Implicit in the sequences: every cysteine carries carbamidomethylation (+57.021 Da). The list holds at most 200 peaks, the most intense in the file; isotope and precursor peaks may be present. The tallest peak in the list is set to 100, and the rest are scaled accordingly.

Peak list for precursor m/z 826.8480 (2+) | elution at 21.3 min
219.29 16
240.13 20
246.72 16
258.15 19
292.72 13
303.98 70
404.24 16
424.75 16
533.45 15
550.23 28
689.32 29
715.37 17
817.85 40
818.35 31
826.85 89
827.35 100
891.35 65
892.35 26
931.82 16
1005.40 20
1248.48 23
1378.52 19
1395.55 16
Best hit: EKFDQNPEDCDQK (0.99)
Chemical formula: C67H101N19O28S
Backbone bonds with an ion: 6 of 12
Protein match: Phosphodiesterase (pde6c, Q6P4P8)
Position in protein: 471-483
Taxon: Danio rerio
Neutral mass: 1651.681 Da
Residues whose order the peaks leave open: E1-K2, D4-Q5, P7-D9, C10-D11, Q12-K13
Fragment matches: 240.13 b2-H2O, 258.15 b2, 550.23 y4, 817.85 p-H2O^2, 818.35 p-H2O^2+i, 826.85 p^2, 827.35 p^2+i, 891.35 y7, 1005.40 y8, 1248.48 y10, 1378.52 b11, 1395.55 y11

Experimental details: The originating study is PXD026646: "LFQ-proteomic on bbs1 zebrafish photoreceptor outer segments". The specimen is from Danio rerio. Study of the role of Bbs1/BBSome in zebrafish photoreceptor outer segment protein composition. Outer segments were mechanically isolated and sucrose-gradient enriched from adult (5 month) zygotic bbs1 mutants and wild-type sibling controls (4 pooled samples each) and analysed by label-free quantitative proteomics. Sample conditions: material: photoreceptor outer segments (retina); genotype: bbs1 knockout; time: adult, 5 months; extract: sucrose gradient enriched outer segments. Enzyme used for proteolysis: trypsin. MS/MS on Q Exactive HF, fragmentation by HCD.